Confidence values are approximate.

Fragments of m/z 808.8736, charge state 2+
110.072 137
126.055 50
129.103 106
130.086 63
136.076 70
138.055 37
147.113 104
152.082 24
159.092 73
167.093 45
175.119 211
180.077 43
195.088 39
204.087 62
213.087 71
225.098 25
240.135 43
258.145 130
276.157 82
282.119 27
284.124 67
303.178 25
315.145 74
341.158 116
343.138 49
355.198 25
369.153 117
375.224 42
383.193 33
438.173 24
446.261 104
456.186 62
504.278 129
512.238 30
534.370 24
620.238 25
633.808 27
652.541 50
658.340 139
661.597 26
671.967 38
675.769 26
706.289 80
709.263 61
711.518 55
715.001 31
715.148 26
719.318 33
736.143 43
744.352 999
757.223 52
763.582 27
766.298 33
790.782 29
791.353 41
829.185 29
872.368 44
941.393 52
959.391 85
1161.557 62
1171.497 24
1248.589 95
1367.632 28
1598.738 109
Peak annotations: y1 147.113 | y2 276.157 | y3 375.224 | y4 446.261 | y6 658.340 | y11 1161.557 | y12 1248.589 | b4 369.153 | b5 456.186 | b9 872.368 | b10 959.391 | b12 1171.497 | y1-H2O 129.103 | y1-NH3 130.086 | y2-H2O 258.145 | y13-H2O 1367.632 | b5-H2O 438.173 | b10-H2O 941.393 | a4 341.158 | SGH internal 282.119 | PDA internal 284.124 | PDAV internal 383.193 | PDAVE internal 512.238 | H immonium 110.072
Hits:
#1 SSGHSSSELSPDAVEK 0.99
Formula: C65H105N19O29
Calculated monoisotopic mass: 1615.7326 Da
Cleavages seen: 8 of 15
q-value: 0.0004
Protein's organism: Homo sapiens
Precursor neutral mass: 1615.733 Da
Order taken from the database: S1-H4, S6-L9, P11-D12

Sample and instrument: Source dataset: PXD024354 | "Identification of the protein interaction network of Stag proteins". The sample was taken from Homo sapiens. The sample: strain: HCT116 RAD21-mAID-mClover OsTIR1; material: chromatin-bound protein immunoprecipitate. Proteins were proteolysed with trypsin. The instrument in this experiment was Q Exactive. Note that fragments of known charge are reported as if singly charged.